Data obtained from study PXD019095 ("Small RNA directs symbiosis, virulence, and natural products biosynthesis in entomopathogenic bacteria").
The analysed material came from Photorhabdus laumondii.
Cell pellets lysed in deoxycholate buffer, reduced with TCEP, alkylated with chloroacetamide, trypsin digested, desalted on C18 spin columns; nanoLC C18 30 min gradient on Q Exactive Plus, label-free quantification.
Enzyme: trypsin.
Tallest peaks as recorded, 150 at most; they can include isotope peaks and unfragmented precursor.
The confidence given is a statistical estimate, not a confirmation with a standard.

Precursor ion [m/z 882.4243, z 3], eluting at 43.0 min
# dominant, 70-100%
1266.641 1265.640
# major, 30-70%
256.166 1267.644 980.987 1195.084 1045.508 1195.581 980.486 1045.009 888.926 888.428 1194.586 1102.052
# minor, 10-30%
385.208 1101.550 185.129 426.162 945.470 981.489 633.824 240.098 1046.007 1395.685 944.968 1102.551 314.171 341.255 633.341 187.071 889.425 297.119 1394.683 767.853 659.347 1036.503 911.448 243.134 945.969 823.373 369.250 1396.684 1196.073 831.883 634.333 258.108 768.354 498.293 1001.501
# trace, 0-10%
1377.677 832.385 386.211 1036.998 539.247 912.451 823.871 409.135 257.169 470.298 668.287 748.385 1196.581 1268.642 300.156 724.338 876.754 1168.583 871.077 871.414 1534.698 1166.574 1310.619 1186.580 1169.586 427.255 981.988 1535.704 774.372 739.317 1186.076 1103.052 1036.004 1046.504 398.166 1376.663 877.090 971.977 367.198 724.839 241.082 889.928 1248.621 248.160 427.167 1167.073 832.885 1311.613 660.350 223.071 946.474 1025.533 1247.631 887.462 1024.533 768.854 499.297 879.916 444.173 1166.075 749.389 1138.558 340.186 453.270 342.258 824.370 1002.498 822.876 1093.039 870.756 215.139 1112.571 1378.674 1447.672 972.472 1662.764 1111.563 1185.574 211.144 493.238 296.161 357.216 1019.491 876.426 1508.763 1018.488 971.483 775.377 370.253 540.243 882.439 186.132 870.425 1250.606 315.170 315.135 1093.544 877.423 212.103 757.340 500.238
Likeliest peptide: EQGELEAIIQSHDGHNLDNQLER (confidence 99%)
Theoretical neutral mass: 2644.2477 Da | Mass error: +1.3 ppm | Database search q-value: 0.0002 | Residues the ladder does not order: E1-Q2, D13-G14, N19-R23
What each peak is:
185.13	internal-AI
186.13	internal-AI iso1
187.07	internal-GE
215.14	internal-EL-CO
240.10	b2-H2O
241.08	b2-NH3
243.13	internal-EL
258.11	b2
296.16	internal-LEA-H2O
297.12	b3-H2O
300.16	internal-GEL
314.17	internal-LEA
315.14	b3
315.17	internal-LEA iso1
426.16	b4-H2O
427.17	b4-H2O iso1
427.26	internal-LEAI
444.17	b4
539.25	b5-H2O
540.24	b5-H2O iso1
659.35	y5
660.35	y5 iso1
668.29	b6-H2O
724.34	y12^2
724.84	y12^2 iso1
739.32	b7-H2O
757.34	b7
767.85	y13^2
768.35	y13^2 iso1
768.85	y13^2 iso2
774.37	y6
775.38	y6 iso1
822.88	b15^2
823.37	y14-NH3^2
823.87	y14-NH3^2 iso1
824.37	y14-NH3^2 iso2
831.88	y14^2
832.39	y14^2 iso1
832.89	y14^2 iso2
870.43	b8
876.43	precursor-H2O^3
876.75	precursor-NH3^3
877.09	precursor-NH3^3 iso1
877.42	precursor-NH3^3 iso2
879.92	b16^2
887.46	y7
888.43	y15^2
888.93	y15^2 iso1
889.43	y15^2 iso2
889.93	y15^2 iso3
944.97	y16^2
945.47	y16^2 iso1
945.97	y16^2 iso2
946.47	y16^2 iso3
971.48	y17-H2O^2
971.98	y17-NH3^2
972.47	y17-NH3^2 iso1
980.49	y17^2
980.99	y17^2 iso1
981.49	y17^2 iso2
981.99	y17^2 iso3
1001.50	y8
1002.50	y8 iso1
1036.00	y18-H2O^2
1036.50	y18-NH3^2
1037.00	y18-NH3^2 iso1
1045.01	y18^2
1045.51	y18^2 iso1
1046.01	y18^2 iso2
1046.50	y18^2 iso3
1093.04	y19-NH3^2
1093.54	y19-NH3^2 iso1
1101.55	y19^2
1102.05	y19^2 iso1
1102.55	y19^2 iso2
1103.05	y19^2 iso3
1111.56	b10
1112.57	b10 iso1
1138.56	y9
1166.08	y20^2
1166.57	y20^2 iso1
1167.07	y20^2 iso2
1185.57	y21-H2O^2
1186.08	y21-NH3^2
1186.58	y21-NH3^2 iso1
1194.59	y21^2
1195.08	y21^2 iso1
1195.58	y21^2 iso2
1196.07	y21^2 iso3
1310.62	y11
1311.61	y11 iso1
1447.67	y12
1534.70	y13
1535.70	y13 iso1
1662.76	y14